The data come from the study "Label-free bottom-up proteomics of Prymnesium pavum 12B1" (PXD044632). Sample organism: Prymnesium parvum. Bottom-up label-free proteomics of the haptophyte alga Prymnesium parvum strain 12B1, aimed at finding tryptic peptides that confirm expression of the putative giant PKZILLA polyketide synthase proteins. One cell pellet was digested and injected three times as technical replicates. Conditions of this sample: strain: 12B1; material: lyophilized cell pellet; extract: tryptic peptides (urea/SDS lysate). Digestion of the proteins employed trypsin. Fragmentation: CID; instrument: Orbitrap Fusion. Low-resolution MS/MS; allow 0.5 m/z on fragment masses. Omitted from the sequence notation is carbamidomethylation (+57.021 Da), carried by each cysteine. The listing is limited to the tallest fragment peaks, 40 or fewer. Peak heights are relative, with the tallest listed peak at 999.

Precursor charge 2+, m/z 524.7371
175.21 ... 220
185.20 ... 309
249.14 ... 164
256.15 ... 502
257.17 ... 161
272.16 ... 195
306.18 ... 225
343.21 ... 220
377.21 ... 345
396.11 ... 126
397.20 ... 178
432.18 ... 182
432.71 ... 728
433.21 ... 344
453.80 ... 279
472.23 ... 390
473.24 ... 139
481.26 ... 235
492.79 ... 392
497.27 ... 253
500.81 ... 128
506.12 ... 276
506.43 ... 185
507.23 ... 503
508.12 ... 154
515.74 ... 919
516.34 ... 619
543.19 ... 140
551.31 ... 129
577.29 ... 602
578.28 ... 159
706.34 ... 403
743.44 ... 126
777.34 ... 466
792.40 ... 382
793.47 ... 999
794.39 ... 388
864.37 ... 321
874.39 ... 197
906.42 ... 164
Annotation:
- y1 +R, 175.21
- y2 +M, 306.18
- y3 +A, 377.21
- y4 +E, 506.12
- y5 +A, 577.29
- y6 +E, 706.34
- y7 +A, 777.34
- y8 +E, 906.42
- y8^2, 453.80
- b3 +AAE, 272.16
- b4 +A, 343.21
- b5 +E, 472.23
- b6 +A, 543.19
- b8 +EA, 743.44
- b9 +M, 874.39
- p-H2O^2, 515.74
- b5 13C, 473.24
- y5 13C, 578.28
Match: AAEAEAEAMR
Confidence: 99%
Alternatives: none close
Modified residues: none; Monoisotopic mass: 1047.4655 Da; Error: -5.6 ppm; Explained intensity: 43%; Backbone bonds with an ion: 8 of 9; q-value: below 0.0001; Protein match: Glucosidase 2 subunit beta (AB1Y20_011864, A0AB34IKM1); Taxon: Prymnesium parvum; Observed mass: 1047.460 Da; Residues the ladder does not order: none